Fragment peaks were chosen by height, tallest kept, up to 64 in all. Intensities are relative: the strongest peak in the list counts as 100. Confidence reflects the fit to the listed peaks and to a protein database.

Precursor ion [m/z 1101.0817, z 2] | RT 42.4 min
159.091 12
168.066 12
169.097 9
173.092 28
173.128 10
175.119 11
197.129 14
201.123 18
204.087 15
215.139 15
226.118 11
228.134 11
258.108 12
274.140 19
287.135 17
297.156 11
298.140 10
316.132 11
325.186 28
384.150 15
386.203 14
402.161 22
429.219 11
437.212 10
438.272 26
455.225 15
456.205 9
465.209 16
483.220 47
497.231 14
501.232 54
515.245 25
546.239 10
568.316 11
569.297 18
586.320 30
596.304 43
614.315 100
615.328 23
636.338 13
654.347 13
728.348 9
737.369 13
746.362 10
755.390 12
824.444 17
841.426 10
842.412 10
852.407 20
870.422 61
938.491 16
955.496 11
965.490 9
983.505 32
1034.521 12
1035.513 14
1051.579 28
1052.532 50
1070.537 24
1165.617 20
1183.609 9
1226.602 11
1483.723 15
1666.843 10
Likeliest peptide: VGSAADIPINISETDLSLLTAT
Confidence in the match: 90%
PTMs: none | Calculated monoisotopic mass: 2200.1475 Da | Intensity explained: 44% | Organism: Homo sapiens | Order not shown by the fragments: V1-A5, P8-I9, S12-D15, L16-T22
Fragment ions:
b5	386.203
b6	501.232
b7	614.315
b9	824.444
b10	938.491
b11	1051.579
b15	1483.723
y2-H2O	173.092
y3-H2O	274.140
b3-H2O	226.118
b4-H2O	297.156
b6-H2O	483.220
b7-H2O	596.304
b17-NH3	1666.843
a7	586.320
internal AAD	258.108
internal GSAA	287.135
internal PIN	325.186
internal IPIN	438.272
internal PINISE	654.347

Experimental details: Material from Homo sapiens was analysed. Recorded for this sample: material: cerebral thrombus; clinical group: acute ischemic stroke with large vessel occlusion; treatment: mechanical thrombectomy; extract: gel portion 130-40 kDa, in-gel tryptic digest. Enzyme: trypsin. Instrument: Q Exactive (fragmentation by HCD).